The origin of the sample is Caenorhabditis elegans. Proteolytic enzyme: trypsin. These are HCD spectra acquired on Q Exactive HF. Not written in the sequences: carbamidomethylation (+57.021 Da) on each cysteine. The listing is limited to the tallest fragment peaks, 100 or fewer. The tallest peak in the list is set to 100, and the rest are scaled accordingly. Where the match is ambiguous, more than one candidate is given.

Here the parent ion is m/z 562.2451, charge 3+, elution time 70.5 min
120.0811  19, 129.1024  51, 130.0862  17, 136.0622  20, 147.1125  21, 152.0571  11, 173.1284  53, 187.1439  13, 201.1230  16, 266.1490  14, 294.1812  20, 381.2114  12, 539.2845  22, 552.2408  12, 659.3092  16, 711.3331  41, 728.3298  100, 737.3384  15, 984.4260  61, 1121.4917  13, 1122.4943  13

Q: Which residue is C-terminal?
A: Lysine (K).

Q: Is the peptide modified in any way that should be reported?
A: Yes, the peptide has phosphorylation on S3.

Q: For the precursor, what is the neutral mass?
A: A neutral mass of 1683.713 Da follows from (m/z − 1.00728) × 3.

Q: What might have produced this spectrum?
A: ISS(ph)PVHSDAGDASSFK
P(correct): 95%

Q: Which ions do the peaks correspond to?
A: 120.0811 imm F, 129.1024 y1-H2O, 130.0862 y1-NH3, 147.1125 y1, 173.1284 a2, 201.1230 b2, 294.1812 y2, 381.2114 y3, 539.2845 y5, 552.2408 y11-H2O^2+, 659.3092 y13^2+, 711.3331 y7, 737.3384 y15-H3PO4^2+, 984.4260 y10, 1121.4917 y11, 1122.4943 y11 isotope

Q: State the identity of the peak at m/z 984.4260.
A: That peak, m/z 984.4260, is y10: the last 10 residues (SDAGDASSFK), charge 1+.

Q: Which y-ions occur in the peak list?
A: y1, y2, y3, y5, y7, y10, y11 and y13.

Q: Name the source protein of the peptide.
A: AO13 ankyrin (unc-44, Q17343), residues 5313 to 5328.

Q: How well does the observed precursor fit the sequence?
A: Error in ppm: -0.4 (calculated m/z 562.2453).